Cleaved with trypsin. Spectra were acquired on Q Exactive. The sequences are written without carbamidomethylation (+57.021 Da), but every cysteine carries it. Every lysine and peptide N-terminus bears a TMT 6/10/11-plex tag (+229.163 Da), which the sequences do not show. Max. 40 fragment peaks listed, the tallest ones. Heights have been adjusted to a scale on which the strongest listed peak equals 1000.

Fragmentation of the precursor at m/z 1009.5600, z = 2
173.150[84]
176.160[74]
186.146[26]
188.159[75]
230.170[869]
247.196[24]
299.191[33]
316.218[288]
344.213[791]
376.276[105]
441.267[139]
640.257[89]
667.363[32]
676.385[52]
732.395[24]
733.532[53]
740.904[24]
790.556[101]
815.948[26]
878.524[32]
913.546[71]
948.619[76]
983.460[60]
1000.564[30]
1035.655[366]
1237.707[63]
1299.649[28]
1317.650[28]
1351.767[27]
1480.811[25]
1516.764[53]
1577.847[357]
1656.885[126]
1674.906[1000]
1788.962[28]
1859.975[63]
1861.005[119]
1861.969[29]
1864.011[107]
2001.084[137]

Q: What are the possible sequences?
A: NPPENSDSGTGKK (99%)

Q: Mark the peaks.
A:
mz,ion
230.170,tag ion
316.218,a_1+
344.213,b_1+
376.276,y_1+
441.267,b_2+
640.257,int(PPENSD)
667.363,b_4+
676.385,y_9++
732.395,y_10-NH3++
733.532,y_2+
740.904,y_10++
790.556,y_3+
948.619,y_5+
983.460,b_7+
1000.564,p-H2O++
1035.655,y_6+
1237.707,y_8+
1351.767,y_9+
1480.811,y_10+
1577.847,y_11+
1656.885,y_12-H2O+
1674.906,y_12+

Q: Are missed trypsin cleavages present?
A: Count: 1. Location: after K12.

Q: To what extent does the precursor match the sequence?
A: The theoretical value, m/z 1009.5597, yields a relative error of +0.3 ppm.

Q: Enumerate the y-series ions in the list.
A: y1, y2, y3, y5, y6, y8, y9, y10, y11 and y12.

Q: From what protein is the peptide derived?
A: Eukaryotic translation initiation factor 5 (EIF5, P55010), residues 144 to 156.